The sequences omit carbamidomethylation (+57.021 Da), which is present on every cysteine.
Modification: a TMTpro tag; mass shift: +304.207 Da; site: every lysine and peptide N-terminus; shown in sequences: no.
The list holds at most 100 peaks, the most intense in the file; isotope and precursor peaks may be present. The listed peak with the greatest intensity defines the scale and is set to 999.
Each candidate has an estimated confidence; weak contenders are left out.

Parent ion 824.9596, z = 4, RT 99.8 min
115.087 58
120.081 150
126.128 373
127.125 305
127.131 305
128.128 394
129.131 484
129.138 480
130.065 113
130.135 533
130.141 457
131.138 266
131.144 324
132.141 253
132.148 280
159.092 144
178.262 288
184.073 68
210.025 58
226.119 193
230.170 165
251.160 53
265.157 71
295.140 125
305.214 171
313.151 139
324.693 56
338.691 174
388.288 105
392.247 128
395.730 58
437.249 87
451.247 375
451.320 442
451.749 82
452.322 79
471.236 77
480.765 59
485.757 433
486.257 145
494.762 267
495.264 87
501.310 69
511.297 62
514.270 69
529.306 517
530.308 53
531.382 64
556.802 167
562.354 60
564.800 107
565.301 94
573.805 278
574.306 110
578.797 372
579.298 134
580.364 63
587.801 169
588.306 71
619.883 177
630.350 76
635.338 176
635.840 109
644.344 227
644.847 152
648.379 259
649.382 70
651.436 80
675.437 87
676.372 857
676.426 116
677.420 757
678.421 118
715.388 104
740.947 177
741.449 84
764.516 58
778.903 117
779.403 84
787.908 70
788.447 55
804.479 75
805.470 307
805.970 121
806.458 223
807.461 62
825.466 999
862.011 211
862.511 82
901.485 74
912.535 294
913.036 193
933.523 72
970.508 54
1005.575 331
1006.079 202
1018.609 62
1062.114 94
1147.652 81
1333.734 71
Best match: SHFPQSWLWTIEELKEPEK, 0.99
Chemical formula: C136[13C]21H237N29[15N]6O41
Monoisotopic mass: 3295.8063 Da
Precursor mass error: +0.9 ppm
Bonds covered: 17 of 18
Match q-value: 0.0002
Species: Mus musculus
Measured neutral mass: 3295.809 Da
Fragment ions:
mz,ion
451.320,y(1)
580.364,y(2)
677.420,y(3)
806.458,y(4)
619.883,y(5) 2+
676.426,y(6) 2+
740.947,y(7) 2+
805.470,y(8) 2+
862.011,y(9) 2+
912.535,y(10) 2+
1005.575,y(11) 2+
1062.114,y(12) 2+
392.247,b(1)
529.306,b(2)
265.157,b(2) 2+
676.372,b(3)
338.691,b(3) 2+
901.485,b(5)
451.247,b(5) 2+
494.762,b(6) 2+
587.801,b(7) 2+
644.344,b(8) 2+
787.908,b(10) 2+
562.354,y(2)-H2O
788.447,y(4)-H2O
511.297,b(2)-H2O
970.508,b(6)-H2O
485.757,b(6)-H2O 2+
578.797,b(7)-H2O 2+
635.338,b(8)-H2O 2+
778.903,b(10)-H2O 2+
501.310,a(2)
648.379,a(3)
226.119,PQ internal
295.140,PQS-H2O internal
313.151,PQS internal
675.437,ELK internal
804.479,EELK internal
120.081,imm. F
159.092,imm. W
305.214,tag ion
126.128,reporter
127.125,reporter
127.131,reporter
128.128,reporter
129.131,reporter
129.138,reporter
130.135,reporter
130.141,reporter
131.138,reporter
131.144,reporter
132.141,reporter
132.148,reporter
451.749,b(5) 2+ M+1
452.322,y(1) M+1
486.257,b(6)-H2O 2+ M+1
495.264,b(6) 2+ M+1
530.308,b(2) M+1
579.298,b(7)-H2O 2+ M+1
588.306,b(7) 2+ M+1
635.840,b(8)-H2O 2+ M+1
644.847,b(8) 2+ M+1
649.382,a(3) M+1
678.421,y(3) M+1
741.449,y(7) 2+ M+1
779.403,b(10)-H2O 2+ M+1
805.970,y(8) 2+ M+1
807.461,y(4) M+1
862.511,y(9) 2+ M+1
913.036,y(10) 2+ M+1
1006.079,y(11) 2+ M+1

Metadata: The sample under study is from Mus musculus. Experimental condition: material: heart. Enzyme: trypsin. Instrument used: Orbitrap Fusion Lumos. Fragmentation used: HCD.